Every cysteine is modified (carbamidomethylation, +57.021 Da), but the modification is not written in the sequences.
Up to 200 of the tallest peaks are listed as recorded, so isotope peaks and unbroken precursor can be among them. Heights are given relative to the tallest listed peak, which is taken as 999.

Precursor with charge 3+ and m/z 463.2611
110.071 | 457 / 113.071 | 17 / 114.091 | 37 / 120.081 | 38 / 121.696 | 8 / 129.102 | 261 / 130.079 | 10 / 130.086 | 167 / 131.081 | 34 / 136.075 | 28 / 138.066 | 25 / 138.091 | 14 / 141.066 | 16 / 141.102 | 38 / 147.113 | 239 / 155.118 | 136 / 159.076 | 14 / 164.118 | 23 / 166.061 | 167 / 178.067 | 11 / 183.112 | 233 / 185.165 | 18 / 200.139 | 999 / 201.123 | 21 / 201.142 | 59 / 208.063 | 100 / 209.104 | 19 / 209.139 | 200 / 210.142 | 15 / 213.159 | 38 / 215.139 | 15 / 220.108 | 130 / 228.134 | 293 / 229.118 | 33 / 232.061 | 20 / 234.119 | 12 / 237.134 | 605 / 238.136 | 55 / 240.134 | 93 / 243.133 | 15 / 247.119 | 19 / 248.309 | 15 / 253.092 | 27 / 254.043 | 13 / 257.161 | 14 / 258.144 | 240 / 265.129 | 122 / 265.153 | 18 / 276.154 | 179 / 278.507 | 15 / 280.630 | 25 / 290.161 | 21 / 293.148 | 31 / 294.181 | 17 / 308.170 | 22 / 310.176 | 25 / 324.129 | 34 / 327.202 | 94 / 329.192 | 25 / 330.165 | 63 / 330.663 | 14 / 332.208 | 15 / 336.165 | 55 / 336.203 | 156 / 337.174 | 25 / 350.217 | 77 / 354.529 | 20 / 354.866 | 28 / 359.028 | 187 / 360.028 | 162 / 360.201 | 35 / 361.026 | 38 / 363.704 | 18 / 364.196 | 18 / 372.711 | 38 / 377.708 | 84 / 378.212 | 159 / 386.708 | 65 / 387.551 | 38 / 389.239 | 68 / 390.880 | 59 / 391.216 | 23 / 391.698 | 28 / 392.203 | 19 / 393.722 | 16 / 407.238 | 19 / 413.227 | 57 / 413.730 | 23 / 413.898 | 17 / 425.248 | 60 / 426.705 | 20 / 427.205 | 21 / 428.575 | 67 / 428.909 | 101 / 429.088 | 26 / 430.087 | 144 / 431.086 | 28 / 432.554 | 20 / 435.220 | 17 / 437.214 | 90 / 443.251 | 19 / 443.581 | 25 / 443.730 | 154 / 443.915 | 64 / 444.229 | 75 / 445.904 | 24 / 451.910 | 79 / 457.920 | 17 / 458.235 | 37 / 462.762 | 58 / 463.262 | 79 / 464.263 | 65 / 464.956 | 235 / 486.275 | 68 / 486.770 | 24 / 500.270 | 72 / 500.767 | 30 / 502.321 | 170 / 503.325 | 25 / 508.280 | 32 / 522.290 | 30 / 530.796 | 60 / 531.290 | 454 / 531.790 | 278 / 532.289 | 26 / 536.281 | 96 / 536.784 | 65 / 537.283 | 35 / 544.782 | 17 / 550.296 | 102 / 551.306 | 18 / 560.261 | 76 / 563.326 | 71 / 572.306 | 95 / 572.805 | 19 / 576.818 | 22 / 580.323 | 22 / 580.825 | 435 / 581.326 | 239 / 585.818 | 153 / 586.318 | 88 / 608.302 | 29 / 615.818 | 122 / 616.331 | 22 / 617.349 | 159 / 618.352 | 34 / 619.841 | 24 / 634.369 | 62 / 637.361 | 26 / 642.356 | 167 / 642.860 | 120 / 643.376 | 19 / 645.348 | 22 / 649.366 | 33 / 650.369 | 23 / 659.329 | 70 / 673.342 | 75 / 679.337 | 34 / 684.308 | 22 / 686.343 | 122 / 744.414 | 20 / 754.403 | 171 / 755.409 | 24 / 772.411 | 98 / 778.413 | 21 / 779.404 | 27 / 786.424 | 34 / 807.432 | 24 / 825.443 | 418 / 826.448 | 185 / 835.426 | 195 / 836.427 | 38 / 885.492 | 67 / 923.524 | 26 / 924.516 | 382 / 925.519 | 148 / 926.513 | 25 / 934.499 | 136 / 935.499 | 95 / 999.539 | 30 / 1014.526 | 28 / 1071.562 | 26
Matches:
- NLVHVAHDLIQ[Deamidated]K [confident, 99%]
PTMs: deamidation on Q11; Calculated mass: 1386.7619 Da; Mass error: -0.3 ppm; Share of listed intensity explained: 58%; Bonds covered: 11 of 11; Protein's organism: Homo sapiens; Order not fixed by the main ion series: none
Fragment assignments:
147.113	y1
276.154	y2
389.239	y3
502.321	y4
617.349	y5
754.403	y6
377.708	y6^2
825.443	y7
413.227	y7^2
924.516	y8
531.290	y9^2
354.529	y9^3
580.825	y10^2
387.551	y10^3
637.361	y11^2
425.248	y11^3
228.134	b2
327.202	b3
563.326	b5
634.369	b6
443.730	b8^2
999.539	b9
500.270	b9^2
129.102	y1-H2O
130.086	y1-NH3
258.144	y2-H2O
807.432	y7-H2O
522.290	y9-H2O^2
572.306	y10-NH3^2
310.176	b3-NH3
435.220	b8-NH3^2
200.139	a2
463.262	p^3
185.165	int. LV-CO
201.123	int. DL-CO
209.104	int. AH
209.139	int. VH-CO
213.159	int. LV
215.139	int. IQ[Deamidated]-CO
229.118	int. DL
237.134	int. VH
243.133	int. IQ[Deamidated]
253.092	int. HD
308.170	int. HVA
324.129	int. AHD
336.203	int. VHV
350.217	int. LVH
407.238	int. VHVA
437.214	int. AHDL
110.071	imm. H
201.142	a2 isotope
210.142	int. VH-CO isotope
238.136	int. VH isotope
413.730	y7^2 isotope
444.229	b8^2 isotope
500.767	b9^2 isotope
503.325	y4 isotope
531.790	y9^2 isotope
532.289	y9^2 2nd isotope
572.805	y10-NH3^2 isotope
581.326	y10^2 isotope
618.352	y5 isotope
755.409	y6 isotope
826.448	y7 isotope
925.519	y8 isotope

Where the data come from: Sample species: Homo sapiens. Protease used: trypsin. The experiment used HCD for fragmentation.